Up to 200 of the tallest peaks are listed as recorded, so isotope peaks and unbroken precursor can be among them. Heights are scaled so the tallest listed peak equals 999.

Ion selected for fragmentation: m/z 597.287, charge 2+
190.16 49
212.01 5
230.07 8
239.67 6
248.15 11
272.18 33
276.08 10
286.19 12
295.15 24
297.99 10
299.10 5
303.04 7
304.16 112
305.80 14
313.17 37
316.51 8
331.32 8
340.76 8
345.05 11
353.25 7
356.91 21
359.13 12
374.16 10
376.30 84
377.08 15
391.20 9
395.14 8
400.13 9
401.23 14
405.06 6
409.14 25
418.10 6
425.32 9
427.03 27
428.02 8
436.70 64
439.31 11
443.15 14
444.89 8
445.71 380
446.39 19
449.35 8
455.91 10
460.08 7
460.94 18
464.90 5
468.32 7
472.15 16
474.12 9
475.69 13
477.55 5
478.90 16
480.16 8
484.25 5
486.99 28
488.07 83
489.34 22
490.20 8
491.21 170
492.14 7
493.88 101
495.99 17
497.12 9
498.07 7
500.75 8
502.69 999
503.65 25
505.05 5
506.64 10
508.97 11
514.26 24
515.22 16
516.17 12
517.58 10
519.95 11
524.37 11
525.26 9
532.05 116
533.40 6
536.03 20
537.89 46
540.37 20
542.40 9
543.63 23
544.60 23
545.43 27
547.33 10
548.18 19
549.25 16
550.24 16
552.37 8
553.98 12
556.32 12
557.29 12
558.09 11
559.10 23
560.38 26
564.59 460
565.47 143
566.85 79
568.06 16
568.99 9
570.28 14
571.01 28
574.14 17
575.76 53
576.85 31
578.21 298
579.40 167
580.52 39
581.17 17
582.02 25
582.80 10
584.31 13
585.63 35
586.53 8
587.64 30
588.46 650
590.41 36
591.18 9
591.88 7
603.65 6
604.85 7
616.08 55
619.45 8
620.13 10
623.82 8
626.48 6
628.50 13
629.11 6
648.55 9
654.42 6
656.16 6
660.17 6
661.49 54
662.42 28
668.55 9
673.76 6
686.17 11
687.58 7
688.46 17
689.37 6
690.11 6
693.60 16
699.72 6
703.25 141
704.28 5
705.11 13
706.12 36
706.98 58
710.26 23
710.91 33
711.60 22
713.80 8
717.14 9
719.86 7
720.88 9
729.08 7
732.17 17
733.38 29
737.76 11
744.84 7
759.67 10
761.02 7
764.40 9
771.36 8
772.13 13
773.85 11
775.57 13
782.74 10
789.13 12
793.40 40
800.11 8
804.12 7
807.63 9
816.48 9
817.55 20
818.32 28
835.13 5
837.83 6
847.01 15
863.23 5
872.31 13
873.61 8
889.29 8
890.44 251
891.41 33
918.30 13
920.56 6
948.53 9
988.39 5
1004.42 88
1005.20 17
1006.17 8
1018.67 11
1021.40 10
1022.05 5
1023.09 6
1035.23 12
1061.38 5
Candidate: [Acetyl]-M[Oxidation]NPSQSDK[TMT6plex] (prob. 99%)
Modified residues: acetylation on the N-terminus, oxidation on M1 and a TMT 6/10/11-plex tag on K8
Elemental formula: C45[13C]4H81N12[15N]O19S
Theoretical neutral mass: 1192.5597 Da
Bond coverage: 7 of 7
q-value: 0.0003
Source protein: Nascent polypeptide-associated complex subunit beta (PAPYR_10044, A0ABQ8U6W8)
Protein positions: 1-8
Organism: Paratrimastix pyriformis
Interpreted peaks:
  502.69 y7²⁺
  588.46 p-H2O²⁺
  445.71 y6²⁺
  578.21 y3
  890.44 y6
  491.21 y2
  703.25 b6
  304.16 b2
  493.88 y7-H2O²⁺
  1004.42 y7
  376.30 y1
  488.07 b4
  616.08 b5
  190.16 b1
  793.40 y5
  891.41 y6 13C
  818.32 b7
  560.38 y3-H2O
  492.14 y2 13C
  704.28 b6 13C

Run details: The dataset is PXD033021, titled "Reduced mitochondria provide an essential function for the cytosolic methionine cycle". Source species: Paratrimastix pyriformis. Sample details: material: cells; tmt channels: differential centrifugation subcellular fractions (LOPIT). Cleavage enzyme: trypsin. MS2 spectra: CID, acquired on Orbitrap Fusion. Fragments were measured at unit resolution, so match them within 0.5 m/z.